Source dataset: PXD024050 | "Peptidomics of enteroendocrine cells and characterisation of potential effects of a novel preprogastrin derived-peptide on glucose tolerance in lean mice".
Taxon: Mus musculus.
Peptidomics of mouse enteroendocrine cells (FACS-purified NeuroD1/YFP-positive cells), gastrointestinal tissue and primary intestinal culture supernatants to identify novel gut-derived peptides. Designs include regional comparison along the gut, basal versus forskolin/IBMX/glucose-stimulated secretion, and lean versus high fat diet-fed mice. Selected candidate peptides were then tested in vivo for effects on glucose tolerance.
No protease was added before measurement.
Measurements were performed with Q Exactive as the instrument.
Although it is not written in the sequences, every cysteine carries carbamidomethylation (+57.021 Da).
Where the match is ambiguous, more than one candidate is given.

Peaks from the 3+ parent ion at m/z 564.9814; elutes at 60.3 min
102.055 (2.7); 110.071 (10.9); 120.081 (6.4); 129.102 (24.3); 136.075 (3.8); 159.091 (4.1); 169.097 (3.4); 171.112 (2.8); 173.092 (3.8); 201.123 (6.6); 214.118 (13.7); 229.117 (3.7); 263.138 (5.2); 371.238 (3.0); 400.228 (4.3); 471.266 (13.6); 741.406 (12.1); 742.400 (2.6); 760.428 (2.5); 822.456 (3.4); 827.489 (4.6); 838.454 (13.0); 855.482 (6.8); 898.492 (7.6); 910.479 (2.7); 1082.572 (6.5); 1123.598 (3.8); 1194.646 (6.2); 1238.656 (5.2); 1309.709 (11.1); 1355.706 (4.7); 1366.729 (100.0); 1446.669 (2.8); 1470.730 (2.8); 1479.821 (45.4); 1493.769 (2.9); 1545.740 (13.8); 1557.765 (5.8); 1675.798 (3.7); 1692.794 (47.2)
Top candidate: GGVLGARPFPGGGVAARPG, probability 0.99
Mods: none
Elemental formula: C75H121N25O20
Calculated monoisotopic mass: 1691.9220 Da
Neutral mass: 1691.922 Da
Order not fixed by the main ion series: G1-V3, A6-R7, P8-F9, P10-G13, A16-R17, P18-G19
Interpreted peaks: 120.081: imm F, 171.112: int. LG, 173.092: y2, 214.118: b3, 400.228: y4, 471.266: y5, 827.489: a9, 838.454: y10, 855.482: b9, 1082.572: y12, 1123.598: b13, 1309.709: y14, 1366.729: y15, 1479.821: y16